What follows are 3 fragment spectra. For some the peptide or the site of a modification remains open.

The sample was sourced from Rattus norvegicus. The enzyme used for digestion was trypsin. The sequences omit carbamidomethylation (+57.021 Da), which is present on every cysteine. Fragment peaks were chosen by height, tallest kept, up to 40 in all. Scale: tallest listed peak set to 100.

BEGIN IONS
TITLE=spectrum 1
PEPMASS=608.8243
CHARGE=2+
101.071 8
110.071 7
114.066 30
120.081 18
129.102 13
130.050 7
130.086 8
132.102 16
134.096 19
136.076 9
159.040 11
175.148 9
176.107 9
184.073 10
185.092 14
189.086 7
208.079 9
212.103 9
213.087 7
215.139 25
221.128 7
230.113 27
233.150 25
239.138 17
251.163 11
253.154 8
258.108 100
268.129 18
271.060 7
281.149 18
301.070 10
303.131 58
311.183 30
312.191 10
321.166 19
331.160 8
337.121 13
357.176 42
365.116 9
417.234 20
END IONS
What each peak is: none made
Call: no peptide assigned

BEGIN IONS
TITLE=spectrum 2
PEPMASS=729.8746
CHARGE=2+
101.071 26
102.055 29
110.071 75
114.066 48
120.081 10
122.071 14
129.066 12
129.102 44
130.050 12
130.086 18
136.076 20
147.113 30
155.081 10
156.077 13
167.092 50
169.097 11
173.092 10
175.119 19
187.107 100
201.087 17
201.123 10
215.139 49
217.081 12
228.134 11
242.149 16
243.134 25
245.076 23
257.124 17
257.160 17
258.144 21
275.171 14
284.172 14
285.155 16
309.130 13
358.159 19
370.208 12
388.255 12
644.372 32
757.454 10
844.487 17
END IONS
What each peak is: y(1) +K 147.113, y(2) +Q 275.171, y(3) +L 388.255, y(8) 844.487, b(2) +IE 243.134, b(3) +D 358.159, y(1)-18 129.102, y(1)-17 130.086, y(2)-18 257.160, y(2)-17 258.144, a(2) 215.139, internal ALG 242.149, internal QLQ 370.208, imm(Q) 101.071, imm(E) 102.055
Call: IEDEQALGSQLQK
Confidence in the match: fairly high
Mass error: -1.1 ppm | Order taken from the database: I1-E2, E4-Q5, A6-Q10

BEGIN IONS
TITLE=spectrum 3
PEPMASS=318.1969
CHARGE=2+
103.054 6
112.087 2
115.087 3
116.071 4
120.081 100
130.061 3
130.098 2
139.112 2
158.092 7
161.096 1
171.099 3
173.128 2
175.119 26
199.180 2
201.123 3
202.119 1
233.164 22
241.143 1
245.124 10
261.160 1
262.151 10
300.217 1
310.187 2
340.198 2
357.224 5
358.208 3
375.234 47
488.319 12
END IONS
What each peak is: none made
Call: unassigned